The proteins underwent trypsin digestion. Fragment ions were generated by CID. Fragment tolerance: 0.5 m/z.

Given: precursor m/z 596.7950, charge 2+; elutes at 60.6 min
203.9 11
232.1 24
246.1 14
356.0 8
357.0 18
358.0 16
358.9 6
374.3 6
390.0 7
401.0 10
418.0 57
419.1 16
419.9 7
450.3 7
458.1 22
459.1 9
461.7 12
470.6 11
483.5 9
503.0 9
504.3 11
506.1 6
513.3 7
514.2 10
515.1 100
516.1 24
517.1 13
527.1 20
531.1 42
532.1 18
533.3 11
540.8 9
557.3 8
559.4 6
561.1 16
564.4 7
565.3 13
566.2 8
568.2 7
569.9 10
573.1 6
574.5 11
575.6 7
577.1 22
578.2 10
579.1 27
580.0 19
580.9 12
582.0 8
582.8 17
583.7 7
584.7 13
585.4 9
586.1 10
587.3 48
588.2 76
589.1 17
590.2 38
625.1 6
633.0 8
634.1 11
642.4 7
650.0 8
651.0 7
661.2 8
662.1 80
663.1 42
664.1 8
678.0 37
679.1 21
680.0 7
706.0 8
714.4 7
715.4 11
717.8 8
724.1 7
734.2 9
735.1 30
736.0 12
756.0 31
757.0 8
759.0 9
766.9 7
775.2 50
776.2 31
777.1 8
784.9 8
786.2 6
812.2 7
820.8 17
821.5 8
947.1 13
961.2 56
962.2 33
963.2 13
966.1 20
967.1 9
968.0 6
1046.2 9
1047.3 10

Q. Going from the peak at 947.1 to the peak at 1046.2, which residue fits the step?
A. A residue mass of 99.1, that of valine (V), matches the observed gap of 99.1.

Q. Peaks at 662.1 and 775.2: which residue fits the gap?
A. Delta = 113.1; match: leucine or isoleucine (L/I) (residue mass 113.1).

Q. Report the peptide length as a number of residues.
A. It contains 10 residues.

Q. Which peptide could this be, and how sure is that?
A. C(+57.02)AWLFGPDVK
Est. probability: 99%

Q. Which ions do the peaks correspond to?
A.
203.9: a2
246.1: y2
390.0: a3
418.0: b3
419.1: b3 13C
458.1: y4
459.1: y4 13C
503.0: a4
515.1: y5
516.1: y5 13C
531.1: b4
532.1: b4 13C
662.1: y6
663.1: y6 13C
678.0: b5
679.1: b5 13C
735.1: b6
736.0: b6 13C
775.2: y7
776.2: y7 13C
947.1: b8
961.2: y8
962.2: y8 13C
1046.2: b9

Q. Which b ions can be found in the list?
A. b3, b4, b5, b6, b8 and b9.

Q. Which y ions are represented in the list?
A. y2, y4, y5, y6, y7 and y8.

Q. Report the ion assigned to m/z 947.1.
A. The ion b8 accounts for m/z 947.1: the first 8 residues (CAWLFGPD), charge 1+.

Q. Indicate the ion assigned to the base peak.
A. The ion y5 gives the peak at m/z 515.1; it corresponds to the last 5 residues (GPDVK), charge 1+.